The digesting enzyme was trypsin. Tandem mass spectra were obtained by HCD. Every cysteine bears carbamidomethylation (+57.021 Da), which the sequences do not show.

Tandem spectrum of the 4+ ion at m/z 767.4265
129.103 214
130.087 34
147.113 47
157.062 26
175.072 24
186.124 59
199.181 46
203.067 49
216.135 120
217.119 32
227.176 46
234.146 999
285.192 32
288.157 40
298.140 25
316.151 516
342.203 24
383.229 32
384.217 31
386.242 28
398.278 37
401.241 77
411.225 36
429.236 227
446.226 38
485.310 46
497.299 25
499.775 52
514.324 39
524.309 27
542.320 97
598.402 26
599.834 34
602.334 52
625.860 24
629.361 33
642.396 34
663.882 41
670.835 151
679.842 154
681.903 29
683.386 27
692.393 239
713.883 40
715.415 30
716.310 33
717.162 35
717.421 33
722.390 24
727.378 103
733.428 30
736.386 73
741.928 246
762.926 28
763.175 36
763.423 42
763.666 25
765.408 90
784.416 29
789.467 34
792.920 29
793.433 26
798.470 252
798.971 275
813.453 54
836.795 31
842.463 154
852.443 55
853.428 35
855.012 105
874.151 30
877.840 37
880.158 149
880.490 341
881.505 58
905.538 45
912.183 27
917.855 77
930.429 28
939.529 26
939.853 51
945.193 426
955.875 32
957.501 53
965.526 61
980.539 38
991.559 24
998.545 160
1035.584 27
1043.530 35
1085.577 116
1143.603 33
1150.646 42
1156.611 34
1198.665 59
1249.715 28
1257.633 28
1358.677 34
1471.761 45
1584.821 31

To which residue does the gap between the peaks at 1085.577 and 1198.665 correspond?
The interval measures 113.088 and matches leucine or isoleucine (L/I), residue mass 113.084.

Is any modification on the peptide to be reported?
Negative.

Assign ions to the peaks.
y1-H2O+ = 129.103, y1-NH3+ = 130.087, y1+ = 147.113, a2+ = 175.072, internal-GK = 186.124, internal-LL-CO = 199.181, b2+ = 203.067, y2-H2O+ = 216.135, y2-NH3+ = 217.119, internal-LL = 227.176, y2+ = 234.146, internal-VGK = 285.192, a3+ = 288.157, b3-H2O+ = 298.140, b3+ = 316.151, internal-DLL = 342.203, internal-GKLS = 386.242, internal-IVGK = 398.278, a4+ = 401.241, b4-H2O+ = 411.225, b4+ = 429.236, y4+ = 446.226, y8++ = 499.775, a5+ = 514.324, b5-H2O+ = 524.309, b5+ = 542.320, y10++ = 599.834, y5+ = 602.334, y11++ = 663.882, b12-H2O++ = 670.835, b12++ = 679.842, y12-H2O++ = 683.386, y12++ = 692.393, y6+ = 715.415, b13-H2O++ = 727.378, b13++ = 736.386, y13++ = 741.928, precursor-H2O++++ = 762.926, precursor-NH3++++ = 763.175, precursor-NH3++++ iso1 = 763.423, internal-PWIRPD = 765.408, b14-NH3++ = 784.416, y14-H2O++ = 789.467, b14++ = 792.920, y14++ = 798.470, y14++ iso1 = 798.971, y21+++ = 813.453, y15++ = 855.012, y23+++ = 880.158, y23+++ iso1 = 880.490, y16++ = 905.538, y24+++ = 917.855, b25+++ = 945.193, b9+ = 957.501, y8-H2O+ = 980.539, b18++ = 991.559, y8+ = 998.545, y9+ = 1085.577, y10+ = 1198.665, b11+ = 1257.633, b12+ = 1358.677, b13+ = 1471.761

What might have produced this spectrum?
  SDLLLSGRDWNTLIVGKLSPWIRPDSK - 99%

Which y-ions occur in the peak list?
y1, y2, y4, y5, y6, y8, y9, y10, y11, y12, y13, y14, y15, y16, y21, y23 and y24.

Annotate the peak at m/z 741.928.
Ion: y13++. m/z: 741.928. Corresponds to the last 13 residues (VGKLSPWIRPDSK), charge 2+.

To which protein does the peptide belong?
Protein arginine N-methyltransferase 5 (PRMT5, O14744), residues 69 to 95.

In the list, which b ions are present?
b2, b3, b4, b5, b9, b11, b12, b13, b14, b18 and b25.